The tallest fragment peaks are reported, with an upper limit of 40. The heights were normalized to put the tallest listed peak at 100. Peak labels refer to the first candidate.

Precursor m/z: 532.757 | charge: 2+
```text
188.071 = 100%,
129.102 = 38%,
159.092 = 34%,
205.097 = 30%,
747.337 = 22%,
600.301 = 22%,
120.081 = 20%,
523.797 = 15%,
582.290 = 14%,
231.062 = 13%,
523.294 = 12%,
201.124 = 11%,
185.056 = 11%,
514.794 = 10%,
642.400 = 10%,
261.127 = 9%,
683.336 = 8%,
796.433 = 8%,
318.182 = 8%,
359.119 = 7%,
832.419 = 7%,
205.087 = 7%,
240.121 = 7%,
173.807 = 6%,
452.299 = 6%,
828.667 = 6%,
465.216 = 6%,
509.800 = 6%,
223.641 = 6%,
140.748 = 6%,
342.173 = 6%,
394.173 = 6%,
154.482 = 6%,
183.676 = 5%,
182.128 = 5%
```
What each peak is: 205.10: y1 +W, 318.18: y2 +I, 465.22: y3 +M(+15.99), 231.06: b2 +DD, 359.12: b3 +Q, 600.30: b5 +KL, 747.34: b6 +M(+15.99), 642.40: y5-CH4SO, 582.29: b5-H2O, 683.34: b6-CH4SO, 159.09: immonium W
Top hit: DDQKLM(+15.99)IW (0.99)
Explained intensity: 35%
Bonds covered: 5 of 7
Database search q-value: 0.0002
Source protein: Probable histone-binding protein Caf1 (LOC113509042, A0A7E5X604)
Protein positions: 250-257
Precursor neutral mass: 1063.499 Da
Order taken from the database: K4-L5

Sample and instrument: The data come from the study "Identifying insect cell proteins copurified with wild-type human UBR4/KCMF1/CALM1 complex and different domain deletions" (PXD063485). The material is from Trichoplusia ni. Conditions of this sample: strain: High Five cells; material: purified recombinant human UBR4/KCMF1/CALM1 complex with copurified insect proteins; extract: HisTrap affinity and size-exclusion purification. Protease for the digest: Asp-N. Fragmentation was carried out by HCD, with Orbitrap Exploris 480 as the instrument.